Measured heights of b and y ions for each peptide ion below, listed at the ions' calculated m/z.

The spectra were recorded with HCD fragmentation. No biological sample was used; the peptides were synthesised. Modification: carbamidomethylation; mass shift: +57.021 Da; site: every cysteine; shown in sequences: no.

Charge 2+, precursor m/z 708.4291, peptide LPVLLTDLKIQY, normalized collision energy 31
182.081 91 y1
211.144 500 b2
310.140 91 y2
310.213 999 b3
423.297 620 b4
536.381 197 b5
551.319 106 y4
617.892 136 b11 2+
651.887 333 y11 2+
664.403 166 y5
752.455 151 b7
779.430 197 y6
865.539 106 b8
880.477 545 y7
993.562 484 y8
1106.646 379 y9
1205.714 182 y10

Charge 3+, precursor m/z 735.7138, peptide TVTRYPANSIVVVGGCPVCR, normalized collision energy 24
175.119 30 y1
201.123 40 b2
266.139 10 y4 2+
335.150 40 y2
452.238 20 b8 2+
452.710 90 y8 2+
495.754 200 b9 2+
502.244 40 y9 2+
531.271 180 y4
551.778 20 y10 2+
552.296 340 b10 2+
601.830 739 b11 2+
621.336 30 b5
651.364 340 b12 2+
691.301 90 y5
700.898 70 b13 2+
729.409 50 b14 2+
748.323 400 y6
757.920 20 b15 2+
789.425 20 b7
805.344 999 y7
903.468 30 b8
904.413 420 y8
990.500 120 b9
1003.481 150 y9
1102.550 130 y10
1103.584 200 b10
1202.653 150 b11
1301.721 100 b12

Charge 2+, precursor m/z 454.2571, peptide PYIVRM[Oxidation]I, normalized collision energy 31
132.102 26 y1
261.123 602 b2
279.137 26 y2
315.192 38 b5 2+
374.207 102 b3
388.710 38 b6 2+
435.238 77 y3
534.307 538 y4
629.377 38 b5
647.391 999 y5
810.454 743 y6

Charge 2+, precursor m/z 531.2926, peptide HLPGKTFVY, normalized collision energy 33
182.081 60 y1
251.150 999 b2
281.150 50 y2
317.687 10 b6 2+
348.203 70 b3
391.221 30 b7 2+
406.221 20 y7 2+
440.756 20 b8 2+
533.319 30 b5
657.361 20 y5
714.382 20 y6
781.436 20 b7
811.435 470 y7
924.519 30 y8

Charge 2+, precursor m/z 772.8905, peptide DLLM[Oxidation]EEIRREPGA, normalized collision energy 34
147.076 80 y2
229.118 999 b2
244.129 619 y3
342.202 360 b3
399.733 380 y7 2+
464.254 400 y8 2+
489.238 60 b4
528.775 240 y9 2+
529.273 300 y5
586.808 80 b9 2+
651.330 320 b10 2+
658.835 40 y11 2+
715.377 340 y12 2+
798.458 80 y7
1056.543 60 y9